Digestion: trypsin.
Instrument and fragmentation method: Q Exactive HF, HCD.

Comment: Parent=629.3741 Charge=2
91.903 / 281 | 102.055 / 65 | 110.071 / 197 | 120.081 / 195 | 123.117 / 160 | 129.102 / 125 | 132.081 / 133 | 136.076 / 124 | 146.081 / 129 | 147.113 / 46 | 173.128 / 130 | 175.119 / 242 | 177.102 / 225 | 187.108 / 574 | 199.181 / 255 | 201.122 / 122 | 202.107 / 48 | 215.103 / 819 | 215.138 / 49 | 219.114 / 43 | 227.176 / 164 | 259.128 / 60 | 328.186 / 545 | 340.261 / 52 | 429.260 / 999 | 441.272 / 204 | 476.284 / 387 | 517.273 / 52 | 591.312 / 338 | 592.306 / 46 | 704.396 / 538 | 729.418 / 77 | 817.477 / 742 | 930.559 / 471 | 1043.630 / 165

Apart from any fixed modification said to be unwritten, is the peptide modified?
No, there is none to report.

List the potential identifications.
DVIILLDSITR
Confidence: firm, 99%

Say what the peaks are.
173.128 -> internal SI-CO; 175.119 -> y1; 187.108 -> a2; 199.181 -> internal II-CO; 201.122 -> internal SI; 215.103 -> b2; 215.138 -> internal IT; 227.176 -> internal II; 328.186 -> b3; 340.261 -> internal IIL; 441.272 -> b4; 476.284 -> y4; 591.312 -> y5; 704.396 -> y6; 817.477 -> y7; 930.559 -> y8

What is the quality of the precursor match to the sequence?
Error -0.3 ppm vs. calculated m/z 629.3743.

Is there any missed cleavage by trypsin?
None.

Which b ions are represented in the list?
b2, b3 and b4.